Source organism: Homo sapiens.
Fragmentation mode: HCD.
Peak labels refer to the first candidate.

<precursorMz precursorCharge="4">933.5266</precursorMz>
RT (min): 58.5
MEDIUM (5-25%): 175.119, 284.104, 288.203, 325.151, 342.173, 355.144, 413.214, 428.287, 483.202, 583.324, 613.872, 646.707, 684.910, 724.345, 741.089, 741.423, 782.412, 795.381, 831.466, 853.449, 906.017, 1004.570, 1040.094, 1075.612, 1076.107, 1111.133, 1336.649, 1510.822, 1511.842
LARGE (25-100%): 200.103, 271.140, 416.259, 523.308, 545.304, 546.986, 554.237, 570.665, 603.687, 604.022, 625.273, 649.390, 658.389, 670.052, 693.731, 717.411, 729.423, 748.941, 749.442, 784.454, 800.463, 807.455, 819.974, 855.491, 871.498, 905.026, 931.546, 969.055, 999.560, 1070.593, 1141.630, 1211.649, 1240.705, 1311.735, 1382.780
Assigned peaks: 175.12 (y1) | 200.10 (int. AQ) | 271.14 (int. AAQ) | 288.20 (y2) | 416.26 (y3) | 523.31 (b16^3) | 545.30 (y4) | 546.99 (b17^3) | 570.67 (b18^3) | 603.69 (b19^3) | 604.02 (b19^3+i) | 613.87 (b12^2) | 649.39 (b13^2) | 658.39 (y5) | 670.05 (b21^3) | 684.91 (b14^2) | 693.73 (b22^3) | 717.41 (b23^3) | 729.42 (y6) | 741.09 (b24^3) | 741.42 (b24^3+i) | 748.94 (b15^2) | 749.44 (b15^2+i) | 784.45 (b16^2) | 800.46 (y7) | 807.46 (b26^3) | 819.97 (b17^2) | 855.49 (b18^2) | 871.50 (y8) | 905.03 (b19^2) | 931.55 (b9) | 969.06 (b20^2) | 999.56 (y9) | 1004.57 (b21^2) | 1040.09 (b22^2) | 1070.59 (y10) | 1075.61 (b23^2) | 1076.11 (b23^2+i) | 1111.13 (b24^2) | 1141.63 (y11) | 1240.71 (y12) | 1311.74 (y13) | 1382.78 (y14) | 1510.82 (y15)
Call: RLPVSLAGHPVVAAQAAAVQAAAAQAAVAAQAAALEQLR
Match confidence: secure, 99%
Calculated mass: 3730.0755 Da; Share of listed intensity explained: 84%; Bond coverage: 28 of 38; Protein: AT-rich interactive domain-containing protein 3A (ARID3A, Q99856); Protein's organism: Homo sapiens